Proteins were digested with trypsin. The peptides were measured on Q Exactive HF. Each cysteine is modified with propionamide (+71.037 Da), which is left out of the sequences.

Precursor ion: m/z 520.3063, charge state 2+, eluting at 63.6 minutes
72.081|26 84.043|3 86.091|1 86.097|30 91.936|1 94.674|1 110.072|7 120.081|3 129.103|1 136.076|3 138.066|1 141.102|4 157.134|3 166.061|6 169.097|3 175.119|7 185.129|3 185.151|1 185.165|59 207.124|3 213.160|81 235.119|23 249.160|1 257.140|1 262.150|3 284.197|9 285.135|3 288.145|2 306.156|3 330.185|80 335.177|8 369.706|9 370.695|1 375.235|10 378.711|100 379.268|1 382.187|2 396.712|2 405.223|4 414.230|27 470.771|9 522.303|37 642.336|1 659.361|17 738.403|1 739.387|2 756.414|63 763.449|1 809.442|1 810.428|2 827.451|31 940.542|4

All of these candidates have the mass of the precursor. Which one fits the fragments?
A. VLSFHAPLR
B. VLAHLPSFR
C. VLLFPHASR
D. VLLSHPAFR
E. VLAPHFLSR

Answer: E

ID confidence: 0.99
Ions assigned: 378.711 y6++, 213.160 b2, 330.185 y5++, 756.414 y6, 185.165 a2, 522.303 y4, 827.451 y7, 86.097 imm. L/I, 414.230 y7++, 72.081 imm. V, 235.119 internal PH, 659.361 y5, 375.235 y3, 369.706 y6-H2O++, 284.197 b3, 470.771 y8++, 175.119 y1, 110.072 imm. H, 405.223 y7-H2O++, 940.542 y8, 141.102 internal AP-CO, 262.150 y2, 207.124 internal PH-CO, 157.134 internal LA-CO, 169.097 internal AP, 120.081 imm. F, 306.156 internal APH, 185.129 internal LA, 285.135 internal HF, 739.387 y6-NH3, 382.187 internal PHF, 810.428 y7-NH3, 809.442 y7-H2O, 642.336 y5-NH3, 257.140 internal HF-CO, 738.403 y6-H2O